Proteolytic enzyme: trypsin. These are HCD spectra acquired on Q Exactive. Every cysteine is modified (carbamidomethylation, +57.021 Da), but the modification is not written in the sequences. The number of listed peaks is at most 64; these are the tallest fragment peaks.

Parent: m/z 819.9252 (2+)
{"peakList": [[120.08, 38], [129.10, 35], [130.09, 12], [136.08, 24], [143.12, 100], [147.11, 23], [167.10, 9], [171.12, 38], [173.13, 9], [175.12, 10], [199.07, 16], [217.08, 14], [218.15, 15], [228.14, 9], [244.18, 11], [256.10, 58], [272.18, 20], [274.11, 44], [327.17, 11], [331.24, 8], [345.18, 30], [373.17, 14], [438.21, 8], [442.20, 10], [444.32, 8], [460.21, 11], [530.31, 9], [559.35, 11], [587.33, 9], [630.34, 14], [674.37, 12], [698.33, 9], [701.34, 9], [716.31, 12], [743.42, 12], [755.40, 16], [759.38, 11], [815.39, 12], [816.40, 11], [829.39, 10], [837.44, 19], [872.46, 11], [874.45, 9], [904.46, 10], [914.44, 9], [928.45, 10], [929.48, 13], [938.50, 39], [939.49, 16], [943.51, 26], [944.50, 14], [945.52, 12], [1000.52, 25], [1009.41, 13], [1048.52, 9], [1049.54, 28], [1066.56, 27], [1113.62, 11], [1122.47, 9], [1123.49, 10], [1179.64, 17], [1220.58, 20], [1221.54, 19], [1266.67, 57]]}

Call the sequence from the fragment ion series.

For the precursor at m/z 819.9252 in charge state 2+, the neutral mass is 1637.836 Da.

y ladder, read from the C-terminal end, beginning with water plus a proton (19.018):
y1 147.11: +128.09 = K
y2 218.15: +71.04 = A
y3 331.24: +113.09 = L/I
y4 444.32: +113.08 = L/I
y5 559.35: +115.03 = D
y6 674.37: +115.02 = D
y7 837.44: +163.07 = Y
y8 938.50: +101.06 = T
y9 1066.56: +128.06 = Q
y10 1179.64: +113.08 = L/I
y11 1266.67: +87.03 = S
Step from the final y ion to the whole peptide (MH+): 372.17 = perhaps W + W

In the b series, reading runs from the N-terminus and begins at a proton (1.007):
b2 217.08: +216.07 = a gap that could be D + T, or E + S
b3 274.11: +57.03 = G
b4 373.17: +99.06 = V
b5 460.21: +87.04 = S
b7 701.34: +241.13 = a gap that could be L/I + Q

So far the sequence reads [gap 216.07]GVSLQTYDDLLAK, with masses in place of the unread parts. Mass does not tell L from I, so L stands for either.

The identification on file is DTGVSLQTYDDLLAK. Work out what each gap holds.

216.07 Da is DT, whose residues add up to 216.075.
The whole peptide comes to 1637.815 Da, against 1637.836 measured.

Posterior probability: 99%
Peaks accounted for: 256.10 b3-H2O; 1266.67 y11; 274.11 b3; 938.50 y8; 129.10 y1-H2O; 345.18 a4; 1049.54 y9-NH3; 1066.56 y9; 136.08 immonium Y; 147.11 y1; 837.44 y7; 1179.64 y10; 199.07 b2-H2O; 218.15 y2; 373.17 b4; 217.08 b2; 674.37 y6; 130.09 y1-NH3; 460.21 b5; 559.35 y5; 442.20 b5-H2O; 701.34 b7; 1048.52 y9-H2O; 444.32 y4; 331.24 y3